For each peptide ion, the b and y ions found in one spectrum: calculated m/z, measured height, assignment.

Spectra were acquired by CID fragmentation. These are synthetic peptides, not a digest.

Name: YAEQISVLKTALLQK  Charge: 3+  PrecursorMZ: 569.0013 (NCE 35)
735.948/100 y13++
771.467/34 y14++
671.427/17 y12++
235.108/9 b2
550.856/9 y10++
607.398/6 y11++
501.340/4 y4
673.424/4 y6
364.150/2 b3
492.209/2 b4
507.340/2 y9++
779.946/2 b14++
388.255/1 y3
401.263/1 y7++
457.805/1 y8++
605.293/1 b5

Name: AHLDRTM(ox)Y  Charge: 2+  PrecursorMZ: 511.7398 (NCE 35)
814.376/100 y6
209.103/57 b2
476.221/42 y7++
701.292/37 y5
421.203/36 b7++
322.187/24 b3
430.164/11 y3
437.214/6 b4
586.265/5 y4
593.315/4 b5
694.363/4 b6
329.117/3 y2
182.081/1 y1
841.398/1 b7

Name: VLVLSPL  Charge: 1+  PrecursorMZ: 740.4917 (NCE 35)
512.344/100 b5
316.187/10 y3
609.397/8 b6
425.312/7 b4
229.155/5 y2
429.271/5 y4
312.228/4 b3
528.339/4 y5

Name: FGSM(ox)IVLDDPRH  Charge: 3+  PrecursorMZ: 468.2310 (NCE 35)
556.282/100 y9++
628.309/56 y11++
205.097/46 b2
599.798/40 y10++
409.231/37 y3
376.688/22 y6++
639.284/22 y5
752.369/21 y6
426.222/20 y7++
156.077/18 y1
651.317/18 b6
624.308/16 b11++
552.249/15 b5
262.632/14 y4++
312.178/12 y2
524.258/11 y4
439.165/9 b4
482.764/9 y8++
320.146/7 y5++
994.455/6 b9
764.401/5 b7
292.129/3 b3
851.437/3 y7
879.428/3 b8
156.593/2 y2++

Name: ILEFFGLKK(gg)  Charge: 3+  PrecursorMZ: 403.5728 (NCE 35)
548.313/100 y8++
491.771/65 y7++
227.175/36 b2
389.251/22 y2
559.356/15 y4
427.250/13 y6++
706.425/10 y5
353.716/9 y5++
261.156/5 y1
707.376/5 b6
502.335/4 y3
356.218/3 b3
503.286/3 b4
280.182/2 y4++
853.493/2 y6

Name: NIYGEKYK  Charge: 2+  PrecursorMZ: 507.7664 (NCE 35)
787.398/100 y6
624.335/25 y5
228.134/16 b2
391.198/8 b3
450.745/7 y7++
394.203/6 y6++
438.271/4 y3
868.420/4 b7
310.176/3 y2
577.262/3 b5
567.314/2 y4

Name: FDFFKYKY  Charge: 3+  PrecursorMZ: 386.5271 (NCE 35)
505.753/100 y7++
448.239/84 y6++
263.103/15 b2
488.750/13 b7++
182.081/8 y1
473.239/8 y3
374.705/6 y5++
410.171/4 b3
748.403/4 y5
601.334/3 y4
237.123/2 y3++
301.171/2 y4++
343.171/2 b5++
310.176/1 y2